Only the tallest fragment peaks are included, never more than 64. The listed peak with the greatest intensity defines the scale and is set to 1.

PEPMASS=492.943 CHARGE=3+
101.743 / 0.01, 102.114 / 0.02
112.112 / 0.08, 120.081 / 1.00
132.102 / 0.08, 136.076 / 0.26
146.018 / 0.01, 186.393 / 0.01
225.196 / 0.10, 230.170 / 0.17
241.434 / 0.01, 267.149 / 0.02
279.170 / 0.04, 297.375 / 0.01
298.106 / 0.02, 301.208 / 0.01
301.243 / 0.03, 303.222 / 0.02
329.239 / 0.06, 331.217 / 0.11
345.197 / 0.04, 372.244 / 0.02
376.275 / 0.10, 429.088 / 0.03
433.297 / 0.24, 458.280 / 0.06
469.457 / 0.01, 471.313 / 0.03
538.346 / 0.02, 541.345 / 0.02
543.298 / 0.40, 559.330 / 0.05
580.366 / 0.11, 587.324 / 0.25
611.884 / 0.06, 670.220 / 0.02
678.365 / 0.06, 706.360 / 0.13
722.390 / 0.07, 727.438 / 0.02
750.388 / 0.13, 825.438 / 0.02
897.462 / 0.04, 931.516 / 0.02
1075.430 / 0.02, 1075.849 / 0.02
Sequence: (tmt)-VEEYFFGK(tmt)
Estimated confidence: confident
Modifications: a TMT 6/10/11-plex tag on the N-terminus and a TMT 6/10/11-plex tag on K8
Formula: C66[13C]8H107N11[15N]2O18
Calculated monoisotopic mass: 1475.8066 Da
Share of listed intensity explained: 64%
Bonds covered: 7 of 7
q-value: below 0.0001
Organism: Rattus norvegicus
Matched peaks: [(120.081, "F immonium"), (136.076, "Y immonium"), (230.170, "intact tag"), (301.243, "a(1)"), (329.239, "b(1)"), (376.275, "y(1)"), (433.297, "y(2)"), (458.280, "b(2)"), (559.330, "a(3)"), (580.366, "y(3)"), (587.324, "b(3)"), (722.390, "a(4)"), (727.438, "y(4)"), (750.388, "b(4)"), (897.462, "b(5)")]

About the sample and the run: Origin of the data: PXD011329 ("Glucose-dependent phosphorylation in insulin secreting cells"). This one is from Rattus norvegicus. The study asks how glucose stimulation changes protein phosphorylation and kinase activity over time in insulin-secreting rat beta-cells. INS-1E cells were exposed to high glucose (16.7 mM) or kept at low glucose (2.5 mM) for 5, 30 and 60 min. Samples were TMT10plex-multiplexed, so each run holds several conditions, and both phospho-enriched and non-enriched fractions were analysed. Sample conditions: strain: INS-1E; material: cell lysate; medium: Krebs-Ringer bicarbonate HEPES buffer; multiplexed conditions: high glucose 16.7 mM and low glucose 2.5 mM at 5, 30 and 60 min. Proteins were digested with trypsin. Acquisition instrument: LTQ Orbitrap Elite.